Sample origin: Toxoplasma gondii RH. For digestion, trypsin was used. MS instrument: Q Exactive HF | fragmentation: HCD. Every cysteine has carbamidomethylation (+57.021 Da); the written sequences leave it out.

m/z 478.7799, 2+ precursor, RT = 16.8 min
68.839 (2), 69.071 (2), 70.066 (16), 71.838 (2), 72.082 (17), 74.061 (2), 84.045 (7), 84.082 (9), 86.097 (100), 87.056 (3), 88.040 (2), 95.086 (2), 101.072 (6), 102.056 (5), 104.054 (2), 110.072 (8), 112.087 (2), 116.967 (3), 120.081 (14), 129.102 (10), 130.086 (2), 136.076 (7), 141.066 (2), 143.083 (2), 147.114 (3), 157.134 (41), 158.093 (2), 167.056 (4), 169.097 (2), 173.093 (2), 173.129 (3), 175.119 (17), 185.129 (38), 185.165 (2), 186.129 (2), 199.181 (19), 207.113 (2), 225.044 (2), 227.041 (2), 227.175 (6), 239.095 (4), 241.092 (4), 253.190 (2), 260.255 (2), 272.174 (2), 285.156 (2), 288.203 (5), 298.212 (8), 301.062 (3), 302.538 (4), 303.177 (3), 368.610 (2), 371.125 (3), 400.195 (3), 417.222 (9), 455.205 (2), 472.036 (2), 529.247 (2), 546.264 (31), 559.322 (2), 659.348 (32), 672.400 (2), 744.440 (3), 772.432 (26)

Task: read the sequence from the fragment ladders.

A neutral mass of 955.545 Da follows from the precursor at m/z 478.7799 with charge 2+.

With water plus a proton (19.018) as the starting point, the y ladder from the C-terminus reads:
y1 175.119: +156.101 = R
y2 303.177: +128.058 = Q
y3 417.222: +114.045 = N
y4 546.264: +129.042 = E
y5 659.348: +113.084 = L/I
y6 772.432: +113.084 = L/I
Last y ion to whole peptide (MH+): 184.12 = perhaps A + L/I (order unknown)

b series, N-terminal end first, starting from the mass of a proton (1.007):
b2 185.129: +184.122 = perhaps A + L/I (order unknown)
b3 298.212: +113.083 = L/I

Putting the steps together: <gap 184.122>LLENQR. This is not a full sequence. Any L could be I.

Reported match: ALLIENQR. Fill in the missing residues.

184.122 = AL (calculated 184.121)
The peptide's calculated mass is 955.545 Da.

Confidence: confident, 99%
Labelled peaks: y1 = 175.119, y2 = 303.177, y3 = 417.222, y4 = 546.264, y5 = 659.348, y6 = 772.432, b2 = 185.129, b3 = 298.212, y1-NH3 = 158.093, y3-NH3 = 400.195, a2 = 157.134, internal-LL-CO = 199.181, internal-LL = 227.175, Imm-E-H2O = 84.045, Imm-L/I = 86.097, Imm-N = 87.056, Imm-Q = 101.072, Imm-E = 102.056, Imm-R-NH3 = 112.087